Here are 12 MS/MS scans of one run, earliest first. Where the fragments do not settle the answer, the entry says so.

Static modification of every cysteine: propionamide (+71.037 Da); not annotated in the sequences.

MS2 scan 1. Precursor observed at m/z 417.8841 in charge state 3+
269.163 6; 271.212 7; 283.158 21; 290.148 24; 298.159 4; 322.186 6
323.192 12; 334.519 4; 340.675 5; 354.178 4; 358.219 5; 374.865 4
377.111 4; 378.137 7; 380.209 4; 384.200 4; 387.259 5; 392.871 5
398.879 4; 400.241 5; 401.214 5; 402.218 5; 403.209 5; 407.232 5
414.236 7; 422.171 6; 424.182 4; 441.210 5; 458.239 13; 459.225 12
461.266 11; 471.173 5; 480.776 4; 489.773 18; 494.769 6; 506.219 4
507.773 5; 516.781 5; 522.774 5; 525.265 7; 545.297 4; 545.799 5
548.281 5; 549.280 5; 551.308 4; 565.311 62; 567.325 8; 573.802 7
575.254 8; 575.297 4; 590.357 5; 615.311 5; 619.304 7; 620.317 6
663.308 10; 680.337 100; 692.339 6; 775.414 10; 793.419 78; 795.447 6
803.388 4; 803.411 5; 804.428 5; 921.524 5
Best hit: unassigned

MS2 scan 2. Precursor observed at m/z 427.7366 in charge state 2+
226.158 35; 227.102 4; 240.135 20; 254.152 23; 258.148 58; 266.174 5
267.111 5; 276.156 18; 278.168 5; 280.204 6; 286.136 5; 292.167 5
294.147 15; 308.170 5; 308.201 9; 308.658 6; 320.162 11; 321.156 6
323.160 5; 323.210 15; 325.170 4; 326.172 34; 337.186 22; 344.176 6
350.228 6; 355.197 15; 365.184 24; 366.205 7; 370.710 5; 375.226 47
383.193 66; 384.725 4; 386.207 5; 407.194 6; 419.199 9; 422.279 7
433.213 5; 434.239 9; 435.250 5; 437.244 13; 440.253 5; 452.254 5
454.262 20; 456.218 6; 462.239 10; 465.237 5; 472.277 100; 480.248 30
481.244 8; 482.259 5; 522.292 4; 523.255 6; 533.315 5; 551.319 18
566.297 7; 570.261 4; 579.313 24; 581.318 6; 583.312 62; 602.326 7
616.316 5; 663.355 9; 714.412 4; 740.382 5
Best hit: GT[Dehydrated]LEPVEK
Assignment confidence: uncertain
Other contenders: GTLE[Dehydrated]PVEK [outside chance]
The peaks do not settle the modification site.
Assignments (best match): [(226.158, "a3"), (227.102, "internal EP"), (254.152, "b3"), (258.148, "y2-H2O"), (276.156, "y2"), (326.172, "internal T[Dehydrated]LE"), (355.197, "a4"), (365.184, "b4-H2O"), (375.226, "y3"), (383.193, "b4"), (452.254, "a5"), (454.262, "y4-H2O"), (462.239, "b5-H2O"), (472.277, "y4"), (480.248, "b5"), (551.319, "a6"), (579.313, "b6"), (583.312, "y5-H2O"), (714.412, "y6")]

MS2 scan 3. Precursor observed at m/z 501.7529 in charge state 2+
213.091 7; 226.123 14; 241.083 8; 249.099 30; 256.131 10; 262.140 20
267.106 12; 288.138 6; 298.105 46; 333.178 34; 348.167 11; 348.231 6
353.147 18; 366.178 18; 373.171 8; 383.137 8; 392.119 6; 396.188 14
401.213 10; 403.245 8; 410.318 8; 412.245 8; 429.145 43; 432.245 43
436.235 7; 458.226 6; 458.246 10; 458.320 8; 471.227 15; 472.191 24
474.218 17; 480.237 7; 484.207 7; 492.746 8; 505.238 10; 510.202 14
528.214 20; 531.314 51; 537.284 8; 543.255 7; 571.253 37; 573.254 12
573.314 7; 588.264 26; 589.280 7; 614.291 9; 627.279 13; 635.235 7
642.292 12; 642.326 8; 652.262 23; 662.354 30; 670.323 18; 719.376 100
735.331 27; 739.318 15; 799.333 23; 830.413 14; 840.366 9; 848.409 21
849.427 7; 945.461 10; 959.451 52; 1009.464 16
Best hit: AT[Dehydrated]EGMVVADK
Assignment confidence: favoured
Other contenders: ATE[Dehydrated]GMVVADK [outside chance]
The peaks do not settle the modification site.
Assignments (best match): [(256.131, "a3"), (262.140, "y2"), (288.138, "internal GMV"), (333.178, "y3"), (432.245, "y4"), (472.191, "b5"), (492.746, "parent-H2O(2+)"), (531.314, "y5"), (571.253, "b6"), (642.326, "a7"), (662.354, "y6"), (670.323, "b7"), (719.376, "y7"), (830.413, "y8-H2O"), (848.409, "y8")]

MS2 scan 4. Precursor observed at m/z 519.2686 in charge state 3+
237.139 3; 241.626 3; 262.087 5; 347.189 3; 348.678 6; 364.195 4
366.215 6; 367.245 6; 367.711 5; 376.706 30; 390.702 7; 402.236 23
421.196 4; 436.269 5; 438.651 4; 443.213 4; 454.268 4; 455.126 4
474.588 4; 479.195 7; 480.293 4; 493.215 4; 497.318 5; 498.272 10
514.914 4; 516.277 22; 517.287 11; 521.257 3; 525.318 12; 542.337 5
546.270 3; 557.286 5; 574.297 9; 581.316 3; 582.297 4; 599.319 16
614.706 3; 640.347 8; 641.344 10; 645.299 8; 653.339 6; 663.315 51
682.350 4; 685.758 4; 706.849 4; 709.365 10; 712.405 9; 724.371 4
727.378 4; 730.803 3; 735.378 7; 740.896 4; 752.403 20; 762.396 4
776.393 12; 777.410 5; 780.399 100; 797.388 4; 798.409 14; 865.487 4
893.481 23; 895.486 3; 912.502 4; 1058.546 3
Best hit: none found

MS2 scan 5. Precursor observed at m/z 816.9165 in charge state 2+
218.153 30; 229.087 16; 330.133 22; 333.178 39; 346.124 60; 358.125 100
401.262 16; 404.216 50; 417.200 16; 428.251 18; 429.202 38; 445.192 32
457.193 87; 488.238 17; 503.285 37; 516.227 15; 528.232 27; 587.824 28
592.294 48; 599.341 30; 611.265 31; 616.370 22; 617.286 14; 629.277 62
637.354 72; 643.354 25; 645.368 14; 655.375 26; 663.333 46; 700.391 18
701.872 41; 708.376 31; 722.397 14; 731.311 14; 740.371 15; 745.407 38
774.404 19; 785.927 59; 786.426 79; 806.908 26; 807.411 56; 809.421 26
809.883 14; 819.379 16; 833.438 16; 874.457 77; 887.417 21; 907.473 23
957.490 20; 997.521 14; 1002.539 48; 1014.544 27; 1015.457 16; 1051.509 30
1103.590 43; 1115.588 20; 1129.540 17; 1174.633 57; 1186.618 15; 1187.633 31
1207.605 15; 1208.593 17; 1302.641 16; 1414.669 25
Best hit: not identified

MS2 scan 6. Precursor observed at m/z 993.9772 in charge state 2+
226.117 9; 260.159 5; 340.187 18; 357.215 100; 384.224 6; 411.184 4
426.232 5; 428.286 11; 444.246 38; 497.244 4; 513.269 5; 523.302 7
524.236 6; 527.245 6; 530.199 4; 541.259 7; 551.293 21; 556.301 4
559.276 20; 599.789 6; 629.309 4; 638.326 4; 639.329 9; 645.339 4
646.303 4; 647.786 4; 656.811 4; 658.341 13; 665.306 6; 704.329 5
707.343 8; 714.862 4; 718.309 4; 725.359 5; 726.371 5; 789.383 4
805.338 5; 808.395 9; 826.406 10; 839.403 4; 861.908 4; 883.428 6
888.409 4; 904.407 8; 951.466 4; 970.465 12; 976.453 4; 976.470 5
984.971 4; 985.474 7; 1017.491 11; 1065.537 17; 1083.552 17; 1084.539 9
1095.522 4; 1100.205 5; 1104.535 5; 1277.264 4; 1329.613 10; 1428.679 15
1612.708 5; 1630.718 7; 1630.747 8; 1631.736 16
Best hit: HLSNVSSTGSIDMVDSPQL
Assignment confidence: secure
Assignments: [(226.117, "internal PQ"), (260.159, "y2"), (340.187, "y3-NH3"), (357.215, "y3"), (426.232, "y4-H2O"), (444.246, "y4"), (523.302, "a5"), (541.259, "y5-H2O"), (551.293, "b5"), (559.276, "y5"), (599.789, "b12(2+)"), (638.326, "b6"), (658.341, "y6"), (665.306, "b13(2+)"), (707.343, "b7-H2O"), (725.359, "b7"), (789.383, "y7"), (808.395, "b8-H2O"), (826.406, "b8"), (883.428, "b9"), (904.407, "y8"), (970.465, "b10"), (984.971, "parent-H2O(2+)"), (985.474, "parent-NH3(2+)"), (1017.491, "y9"), (1065.537, "b11-H2O"), (1083.552, "b11"), (1104.535, "y10"), (1329.613, "b13"), (1428.679, "b14"), (1630.747, "b16")]

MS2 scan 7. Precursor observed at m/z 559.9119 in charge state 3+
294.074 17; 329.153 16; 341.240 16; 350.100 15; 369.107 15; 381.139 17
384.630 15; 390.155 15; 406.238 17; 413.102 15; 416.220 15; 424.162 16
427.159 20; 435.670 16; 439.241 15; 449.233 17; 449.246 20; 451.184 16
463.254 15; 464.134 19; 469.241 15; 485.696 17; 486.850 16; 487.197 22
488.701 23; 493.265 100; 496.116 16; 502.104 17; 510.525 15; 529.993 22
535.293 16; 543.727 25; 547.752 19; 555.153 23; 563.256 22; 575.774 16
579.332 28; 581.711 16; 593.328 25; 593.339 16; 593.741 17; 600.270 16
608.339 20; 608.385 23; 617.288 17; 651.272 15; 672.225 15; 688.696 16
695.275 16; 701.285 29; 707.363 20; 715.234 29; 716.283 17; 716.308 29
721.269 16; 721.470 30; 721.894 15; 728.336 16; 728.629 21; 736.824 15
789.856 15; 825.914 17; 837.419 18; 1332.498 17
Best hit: SAGGSGGAGGGEQNGQEEK selected as M+1
Assignment confidence: uncertain
Assignments: [(593.741, "y12-NH3(2+)"), (716.308, "b11")]

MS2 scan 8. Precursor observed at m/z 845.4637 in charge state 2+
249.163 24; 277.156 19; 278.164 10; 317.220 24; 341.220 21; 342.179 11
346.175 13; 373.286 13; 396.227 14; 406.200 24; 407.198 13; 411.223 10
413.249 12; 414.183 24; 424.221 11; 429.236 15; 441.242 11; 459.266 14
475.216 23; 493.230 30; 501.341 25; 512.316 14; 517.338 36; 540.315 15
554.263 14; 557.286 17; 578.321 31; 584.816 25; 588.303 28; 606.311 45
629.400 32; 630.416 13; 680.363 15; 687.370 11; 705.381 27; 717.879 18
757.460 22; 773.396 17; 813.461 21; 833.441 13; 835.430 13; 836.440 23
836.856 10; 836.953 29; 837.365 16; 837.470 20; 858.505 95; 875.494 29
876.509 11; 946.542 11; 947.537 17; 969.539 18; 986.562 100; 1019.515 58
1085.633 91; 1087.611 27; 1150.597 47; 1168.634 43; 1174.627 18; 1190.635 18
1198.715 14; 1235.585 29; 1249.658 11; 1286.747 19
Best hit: VGVGQVGM[Oxidation]ACAISILGK
Assignment confidence: secure
Assignments: [(317.220, "y3"), (413.249, "a5"), (424.221, "b5-NH3"), (441.242, "b5"), (512.316, "a6"), (517.338, "y5"), (540.315, "b6"), (630.416, "y6"), (680.363, "y13-H2O(2+)"), (717.879, "y14(2+)"), (813.461, "parent-CH4SO(2+)"), (836.440, "parent-H2O(2+)"), (836.953, "parent-NH3(2+)"), (875.494, "y8"), (946.542, "y9"), (1150.597, "y11"), (1249.658, "y12")]

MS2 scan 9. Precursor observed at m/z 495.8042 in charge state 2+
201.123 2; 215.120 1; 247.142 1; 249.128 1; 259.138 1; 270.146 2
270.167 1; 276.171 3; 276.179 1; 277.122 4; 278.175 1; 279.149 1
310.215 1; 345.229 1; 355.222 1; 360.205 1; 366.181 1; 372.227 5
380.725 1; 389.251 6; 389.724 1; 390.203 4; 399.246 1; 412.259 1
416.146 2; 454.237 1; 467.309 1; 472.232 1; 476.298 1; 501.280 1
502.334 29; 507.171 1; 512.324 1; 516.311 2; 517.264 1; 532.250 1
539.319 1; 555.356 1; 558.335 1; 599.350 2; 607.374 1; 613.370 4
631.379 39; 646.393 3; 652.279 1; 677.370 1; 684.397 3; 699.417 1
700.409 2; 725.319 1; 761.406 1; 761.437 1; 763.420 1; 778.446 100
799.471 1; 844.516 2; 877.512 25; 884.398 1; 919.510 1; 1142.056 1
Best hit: IVFELLTR
Assignment confidence: secure
Assignments: [(247.142, "internal VF"), (259.138, "y2-NH3"), (276.171, "y2"), (372.227, "y3-NH3"), (380.725, "y6-H2O(2+)"), (389.251, "y3"), (389.724, "y6(2+)"), (390.203, "internal FEL"), (502.334, "y4"), (613.370, "y5-H2O"), (631.379, "y5"), (778.446, "y6"), (877.512, "y7")]

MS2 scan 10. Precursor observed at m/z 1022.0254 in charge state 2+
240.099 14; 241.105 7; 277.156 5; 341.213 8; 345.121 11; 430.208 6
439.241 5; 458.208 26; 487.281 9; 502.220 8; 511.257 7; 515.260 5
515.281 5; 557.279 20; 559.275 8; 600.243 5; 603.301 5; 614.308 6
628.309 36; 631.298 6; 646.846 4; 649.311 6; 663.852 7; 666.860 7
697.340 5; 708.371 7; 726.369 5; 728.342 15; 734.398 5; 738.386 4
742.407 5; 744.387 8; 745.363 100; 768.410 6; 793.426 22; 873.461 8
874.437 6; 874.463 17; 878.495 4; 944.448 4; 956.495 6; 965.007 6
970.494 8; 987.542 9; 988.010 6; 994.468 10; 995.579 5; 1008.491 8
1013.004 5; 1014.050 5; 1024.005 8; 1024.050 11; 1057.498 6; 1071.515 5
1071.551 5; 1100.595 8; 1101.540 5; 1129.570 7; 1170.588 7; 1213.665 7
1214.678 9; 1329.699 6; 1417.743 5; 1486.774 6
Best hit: [Carbamyl]-ACGLVASNLNLKPGECLR
Assignment confidence: outside chance
Assignments: [(631.298, "y5-NH3"), (728.342, "y6-NH3"), (734.398, "y13-H2O(2+)"), (745.363, "y6"), (873.461, "y7"), (956.495, "y17-NH3(2+)"), (965.007, "y17(2+)"), (1013.004, "parent-H2O(2+)"), (1057.498, "b10"), (1100.595, "y9"), (1170.588, "b11"), (1213.665, "y10"), (1214.678, "y10 iso1")]

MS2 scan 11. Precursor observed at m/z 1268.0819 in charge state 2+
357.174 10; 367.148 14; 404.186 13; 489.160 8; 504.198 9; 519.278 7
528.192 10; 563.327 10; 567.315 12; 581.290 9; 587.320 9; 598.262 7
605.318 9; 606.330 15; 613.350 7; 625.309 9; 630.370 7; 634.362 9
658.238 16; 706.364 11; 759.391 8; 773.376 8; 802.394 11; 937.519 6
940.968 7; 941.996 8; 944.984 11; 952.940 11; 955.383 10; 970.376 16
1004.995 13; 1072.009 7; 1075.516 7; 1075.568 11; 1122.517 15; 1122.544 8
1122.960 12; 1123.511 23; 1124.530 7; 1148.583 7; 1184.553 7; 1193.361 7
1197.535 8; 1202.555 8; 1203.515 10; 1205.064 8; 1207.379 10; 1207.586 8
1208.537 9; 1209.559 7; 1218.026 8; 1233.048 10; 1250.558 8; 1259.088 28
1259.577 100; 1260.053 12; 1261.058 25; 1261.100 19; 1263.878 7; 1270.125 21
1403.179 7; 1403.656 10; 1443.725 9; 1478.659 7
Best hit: QYPWGVAEVEN[Deamidated]GEHCDFTILR
Assignment confidence: outside chance
Assignments: [(357.174, "internal GVAE"), (802.394, "b7"), (1075.516, "y8"), (1122.517, "y19(2+)"), (1259.088, "parent-H2O(2+)"), (1259.577, "parent-NH3(2+)")]

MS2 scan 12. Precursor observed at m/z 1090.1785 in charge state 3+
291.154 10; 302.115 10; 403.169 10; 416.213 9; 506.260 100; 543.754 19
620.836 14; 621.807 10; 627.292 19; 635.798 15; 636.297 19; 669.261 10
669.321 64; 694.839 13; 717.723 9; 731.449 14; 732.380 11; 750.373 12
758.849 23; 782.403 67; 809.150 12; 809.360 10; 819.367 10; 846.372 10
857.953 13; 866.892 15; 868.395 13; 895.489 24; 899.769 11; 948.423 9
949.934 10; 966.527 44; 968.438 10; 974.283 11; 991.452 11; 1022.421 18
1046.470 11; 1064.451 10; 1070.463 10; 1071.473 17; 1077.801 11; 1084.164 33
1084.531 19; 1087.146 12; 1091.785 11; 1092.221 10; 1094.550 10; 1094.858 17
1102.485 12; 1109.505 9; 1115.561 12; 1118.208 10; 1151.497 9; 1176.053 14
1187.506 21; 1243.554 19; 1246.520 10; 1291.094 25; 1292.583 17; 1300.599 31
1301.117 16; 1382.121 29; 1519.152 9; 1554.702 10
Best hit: SPHWGSTYSVSVVETDYDQYALLYSQGSK selected as M+1
Assignment confidence: favoured
Other contenders: SPHWGSTYSVSVVETDYDQ[Deamidated]YALLYSQGSK [outside chance]
Either deamidation, or the instrument picked a heavier isotope.
Assignments (best match): [(506.260, "y5"), (635.798, "b12-H2O(2+)"), (636.297, "b12-H2O(2+) iso1"), (669.321, "y6"), (758.849, "b14(2+)"), (782.403, "y7"), (866.892, "b16(2+)"), (895.489, "y8"), (948.423, "b17(2+)"), (966.527, "y9"), (1084.164, "parent-NH3(3+)"), (1102.485, "b10"), (1151.497, "b20(2+)"), (1243.554, "b22(2+)"), (1291.094, "b23-H2O(2+)")]

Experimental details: Derived from Homo sapiens. Sample details: material: cerebral cortex; clinical group: Alzheimer disease; extract: sarkosyl-insoluble fraction. The protease used was trypsin. Mass spectrometer: timsTOF Pro.